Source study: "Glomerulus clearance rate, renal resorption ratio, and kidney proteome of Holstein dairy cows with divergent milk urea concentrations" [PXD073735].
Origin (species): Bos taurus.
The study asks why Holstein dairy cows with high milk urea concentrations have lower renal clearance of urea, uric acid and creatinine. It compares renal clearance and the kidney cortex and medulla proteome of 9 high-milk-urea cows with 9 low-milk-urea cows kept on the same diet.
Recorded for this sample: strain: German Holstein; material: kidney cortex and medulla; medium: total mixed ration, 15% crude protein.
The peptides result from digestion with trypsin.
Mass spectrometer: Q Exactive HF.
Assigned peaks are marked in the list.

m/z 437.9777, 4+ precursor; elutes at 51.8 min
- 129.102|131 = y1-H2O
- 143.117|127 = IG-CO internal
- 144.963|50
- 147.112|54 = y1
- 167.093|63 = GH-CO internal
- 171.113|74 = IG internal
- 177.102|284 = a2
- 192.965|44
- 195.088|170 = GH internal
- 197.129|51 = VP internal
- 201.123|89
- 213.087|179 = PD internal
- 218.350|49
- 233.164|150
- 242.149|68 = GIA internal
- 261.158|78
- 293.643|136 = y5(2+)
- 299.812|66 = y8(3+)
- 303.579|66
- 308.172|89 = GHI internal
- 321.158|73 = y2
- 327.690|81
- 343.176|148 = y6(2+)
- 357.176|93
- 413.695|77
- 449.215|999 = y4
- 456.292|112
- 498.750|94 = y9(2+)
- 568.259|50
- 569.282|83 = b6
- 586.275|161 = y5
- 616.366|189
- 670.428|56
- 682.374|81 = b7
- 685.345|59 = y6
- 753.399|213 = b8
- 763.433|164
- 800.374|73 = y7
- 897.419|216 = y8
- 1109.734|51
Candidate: GFGHIGIAVPDVHGAC[Propionamide]K
Certainty: 0.99
Modifications: propionamide on C16 | Bond coverage: 10 of 16 | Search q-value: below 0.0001 | Order not shown by the fragments: G1-G6, G14-A15